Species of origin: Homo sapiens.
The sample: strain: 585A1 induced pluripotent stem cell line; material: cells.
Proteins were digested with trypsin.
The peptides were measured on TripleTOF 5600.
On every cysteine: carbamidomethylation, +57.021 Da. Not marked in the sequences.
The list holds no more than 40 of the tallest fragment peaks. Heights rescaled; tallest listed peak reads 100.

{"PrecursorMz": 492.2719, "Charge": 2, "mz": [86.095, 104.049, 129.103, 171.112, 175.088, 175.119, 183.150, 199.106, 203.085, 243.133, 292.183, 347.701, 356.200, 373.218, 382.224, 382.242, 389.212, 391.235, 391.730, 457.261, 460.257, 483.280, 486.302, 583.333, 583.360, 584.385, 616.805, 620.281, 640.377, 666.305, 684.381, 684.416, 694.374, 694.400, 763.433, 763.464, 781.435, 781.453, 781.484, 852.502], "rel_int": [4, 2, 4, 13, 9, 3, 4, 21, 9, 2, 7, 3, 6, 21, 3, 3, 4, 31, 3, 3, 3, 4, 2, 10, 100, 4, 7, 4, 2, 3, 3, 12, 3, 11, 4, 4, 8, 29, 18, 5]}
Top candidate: MAPTPIPTR
Posterior probability: 99%
Theoretical neutral mass: 982.5270 Da
Share of listed intensity explained: 70%
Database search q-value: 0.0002
Taxon: Homo sapiens
Measured neutral mass: 982.529 Da
Peak identities: imm. L/I 86.095 | internal PT-CO 171.112 | a2+ 175.088 | y1+ 175.119 | internal PT 199.106 | b2+ 203.085 | y5++ 292.183 | y3+ 373.218 | y7-H2O++ 382.224 | y7++ 391.235 | y4+ 486.302 | y5+ 583.360 | y6+ 684.416 | y7-H2O+ 763.433 | y7+ 781.453 | y8+ 852.502